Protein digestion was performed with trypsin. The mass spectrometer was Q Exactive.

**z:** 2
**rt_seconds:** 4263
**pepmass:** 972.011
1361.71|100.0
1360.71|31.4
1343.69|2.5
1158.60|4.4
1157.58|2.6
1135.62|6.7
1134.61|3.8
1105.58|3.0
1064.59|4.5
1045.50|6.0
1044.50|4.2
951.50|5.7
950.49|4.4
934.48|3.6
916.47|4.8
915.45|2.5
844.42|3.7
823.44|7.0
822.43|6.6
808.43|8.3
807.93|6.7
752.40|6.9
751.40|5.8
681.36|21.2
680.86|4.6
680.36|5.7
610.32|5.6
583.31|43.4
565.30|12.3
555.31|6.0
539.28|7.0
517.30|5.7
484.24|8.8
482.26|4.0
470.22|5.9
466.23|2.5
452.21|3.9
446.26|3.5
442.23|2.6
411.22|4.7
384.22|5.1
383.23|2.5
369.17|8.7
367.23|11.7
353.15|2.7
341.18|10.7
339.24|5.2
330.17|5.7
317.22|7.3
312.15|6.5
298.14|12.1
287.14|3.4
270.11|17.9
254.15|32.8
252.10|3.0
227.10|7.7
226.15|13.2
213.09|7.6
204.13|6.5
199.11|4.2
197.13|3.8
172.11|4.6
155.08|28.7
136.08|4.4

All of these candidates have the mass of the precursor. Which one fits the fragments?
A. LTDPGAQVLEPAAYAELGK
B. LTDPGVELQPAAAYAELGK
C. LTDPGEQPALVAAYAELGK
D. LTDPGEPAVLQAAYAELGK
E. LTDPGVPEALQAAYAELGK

Best fit: E
Matched b and y ions: 9 for A, 12 for B, 9 for C, 10 for D and 14 for E.

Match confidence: 99%
Fragment assignments: 583.31 b6+; 254.15 int. PGV; 1360.71 y13+; 270.11 int. DPG; 565.30 b6-H2O+; 298.14 int. PEA; 484.24 b5+; 369.17 int. DPGV; 317.22 y3+; 823.44 y8+ isotope; 539.28 int. PEALQ; 822.43 y8+; 204.13 y2+; 312.15 b3-H2O+; 555.31 a6+; 751.40 y7+; 517.30 y5+; 680.36 b7+; 330.17 b3+; 610.32 int. PEALQA; 411.22 int. PEAL; 680.86 y13++; 136.08 immonium Y; 950.49 y9+; 197.13 b2-H2O+; 1134.61 y11+; 446.26 y4+; 442.23 int. EALQ; 1343.69 y13-NH3+; 466.23 b5-H2O+